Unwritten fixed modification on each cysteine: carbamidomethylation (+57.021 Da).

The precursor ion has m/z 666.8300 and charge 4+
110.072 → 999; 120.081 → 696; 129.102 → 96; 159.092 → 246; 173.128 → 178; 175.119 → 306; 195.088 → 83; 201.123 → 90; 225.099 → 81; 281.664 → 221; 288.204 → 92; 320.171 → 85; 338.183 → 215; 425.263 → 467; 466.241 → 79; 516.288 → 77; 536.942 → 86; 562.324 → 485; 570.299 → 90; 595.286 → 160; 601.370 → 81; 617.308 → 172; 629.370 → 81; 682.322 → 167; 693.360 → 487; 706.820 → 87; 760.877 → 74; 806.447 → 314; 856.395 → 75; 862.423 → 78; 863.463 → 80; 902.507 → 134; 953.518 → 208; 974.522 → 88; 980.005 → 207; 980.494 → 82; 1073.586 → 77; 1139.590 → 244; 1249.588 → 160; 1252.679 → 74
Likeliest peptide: SLHQTDLFDSHMLWFLMHHLR (99%)
Precursor error: +0.7 ppm
Share of listed intensity explained: 77%
Cleavages seen: 13 of 20
Protein match: DDB1- and CUL4-associated factor 8 (DCAF8, Q5TAQ9)
Assigned peaks: H immonium at 110.072; F immonium at 120.081; W immonium at 159.092; a2 at 173.128; y1 at 175.119; b2 at 201.123; int. SH at 225.099; y4++ at 281.664; y2 at 288.204; b3-H2O at 320.171; b3 at 338.183; y3 at 425.263; b4 at 466.241; y4 at 562.324; y8++ at 570.299; b6 at 682.322; y5 at 693.360; b12++ at 706.820; y6 at 806.447; b14++ at 856.395; y7 at 953.518; y8 at 1139.590; y9 at 1252.679

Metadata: The sample was taken from Homo sapiens. Peptides were fragmented with HCD.